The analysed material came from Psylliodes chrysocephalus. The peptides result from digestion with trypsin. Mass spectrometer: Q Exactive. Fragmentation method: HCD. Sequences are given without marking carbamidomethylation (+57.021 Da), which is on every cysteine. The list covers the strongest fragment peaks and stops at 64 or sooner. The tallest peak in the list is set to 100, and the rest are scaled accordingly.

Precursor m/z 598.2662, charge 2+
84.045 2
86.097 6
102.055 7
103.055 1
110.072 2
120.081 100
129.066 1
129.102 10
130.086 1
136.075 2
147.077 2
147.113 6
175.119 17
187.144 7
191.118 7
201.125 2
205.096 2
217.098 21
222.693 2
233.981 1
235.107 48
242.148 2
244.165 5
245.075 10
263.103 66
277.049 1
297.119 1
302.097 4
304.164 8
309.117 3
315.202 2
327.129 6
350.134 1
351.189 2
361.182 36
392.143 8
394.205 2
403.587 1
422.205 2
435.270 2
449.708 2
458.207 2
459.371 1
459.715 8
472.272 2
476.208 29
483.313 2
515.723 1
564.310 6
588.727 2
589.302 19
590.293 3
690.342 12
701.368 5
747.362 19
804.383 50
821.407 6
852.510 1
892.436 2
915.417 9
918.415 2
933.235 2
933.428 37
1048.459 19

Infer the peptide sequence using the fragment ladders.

The precursor's neutral mass is 1194.518 Da, given m/z 598.2662 and charge 2+.

y ions in order from the C-terminus, measured from water plus a proton (19.018):
y1 175.119: +156.101 = R
y2 304.164: +129.045 = E
y3 361.182: +57.018 = G
y4 476.208: +115.026 = D
y6 690.342: +214.134 = possibly L/I + T
y7 747.362: +57.020 = G
y8 804.383: +57.021 = G
y9 933.428: +129.045 = E
y10 1048.459: +115.031 = D
How far from the last y ion to MH+? 147.07 = F

Here is the b series, read from the N-terminus and starting from a proton (1.007):
b2 263.103: +262.096 = possibly D + F, or M + M
b3 392.143: +129.040 = E

From these steps alone: FDEGG<gap 214.134>DGER.

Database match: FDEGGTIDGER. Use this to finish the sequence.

The gap of 214.134 is TI, calculated 214.132.
Peptide mass: 1194.515 Da (calculated).

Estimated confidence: high, 99%
Fragment ions: imm. E-H2O 84.045, imm. L/I 86.097, imm. E 102.055, imm. F 120.081, y1 175.119, a2 235.107, int. DE 245.075, b2 263.103, int. DEG 302.097, y2 304.164, y3 361.182, b3 392.143, y4 476.208, y10-H2O 2+ 515.723, y6 690.342, y7 747.362, y8 804.383, y9-H2O 915.417, y9 933.428, y10 1048.459